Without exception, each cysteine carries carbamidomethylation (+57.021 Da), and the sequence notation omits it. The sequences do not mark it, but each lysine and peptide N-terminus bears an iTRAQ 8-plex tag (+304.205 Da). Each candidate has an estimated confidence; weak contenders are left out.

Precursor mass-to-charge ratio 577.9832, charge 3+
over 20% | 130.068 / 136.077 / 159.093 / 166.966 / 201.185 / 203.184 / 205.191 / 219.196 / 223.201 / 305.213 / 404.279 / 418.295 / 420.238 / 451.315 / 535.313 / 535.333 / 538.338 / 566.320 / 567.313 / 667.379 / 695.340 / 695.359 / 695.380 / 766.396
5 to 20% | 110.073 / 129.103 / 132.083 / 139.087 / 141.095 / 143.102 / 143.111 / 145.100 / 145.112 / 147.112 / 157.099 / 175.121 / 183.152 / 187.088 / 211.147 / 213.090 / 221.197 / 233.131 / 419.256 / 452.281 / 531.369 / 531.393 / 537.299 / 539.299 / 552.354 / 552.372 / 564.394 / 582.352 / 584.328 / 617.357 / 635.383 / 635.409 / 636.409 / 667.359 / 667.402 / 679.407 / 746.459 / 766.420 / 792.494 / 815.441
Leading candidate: DFQAWLDTK [99%]
Elemental formula: C66[13C]14H122N18[15N]2O22
Share of listed intensity explained: 32%
Bond coverage: 7 of 8
Source protein: Dystonin (DST, A0ABI7WZP0)
Protein positions: 5032-5040
Measured neutral mass: 1730.928 Da
Explained peaks: 159.093 [imm(W)]; 305.213 [cleaved tag]; 420.238 [b1+]; 451.315 [y1+]; 535.333 [y2-NH3+]; 552.372 [y2+]; 567.313 [b2+]; 667.379 [a3+]; 667.402 [y3+]; 695.359 [b3+]; 766.396 [b4+]

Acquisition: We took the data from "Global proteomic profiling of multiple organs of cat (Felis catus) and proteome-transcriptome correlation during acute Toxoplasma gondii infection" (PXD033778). Sample organism: Felis catus. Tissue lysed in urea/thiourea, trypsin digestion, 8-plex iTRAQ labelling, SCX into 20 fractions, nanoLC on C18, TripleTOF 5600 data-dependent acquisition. The sample: time: 7 days post-infection. The peptides result from digestion with trypsin. The peptides were measured on TripleTOF 5600.